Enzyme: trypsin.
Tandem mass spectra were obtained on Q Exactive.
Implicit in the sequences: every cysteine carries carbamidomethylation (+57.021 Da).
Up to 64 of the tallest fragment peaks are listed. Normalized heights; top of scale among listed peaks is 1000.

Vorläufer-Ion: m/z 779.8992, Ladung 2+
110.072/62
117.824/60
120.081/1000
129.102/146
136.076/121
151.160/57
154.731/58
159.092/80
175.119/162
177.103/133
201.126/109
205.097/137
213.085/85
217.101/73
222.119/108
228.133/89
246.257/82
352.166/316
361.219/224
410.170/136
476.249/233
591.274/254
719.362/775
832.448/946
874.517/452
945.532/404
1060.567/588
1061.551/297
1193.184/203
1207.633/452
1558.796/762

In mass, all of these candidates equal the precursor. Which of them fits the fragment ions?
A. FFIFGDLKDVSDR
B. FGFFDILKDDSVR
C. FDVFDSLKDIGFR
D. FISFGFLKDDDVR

FGFFDILKDDSVR, labeled B.

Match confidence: very strong
Identified fragments: {"imm. F": 120.081, "y1": 175.119, "a2": 177.103, "b2": 205.097, "b3": 352.166, "y3": 361.219, "internal-FFD": 410.170, "y4": 476.249, "y5": 591.274, "y6": 719.362, "y7": 832.448, "y8": 945.532, "y9": 1060.567, "y10": 1207.633, "prec": 1558.796}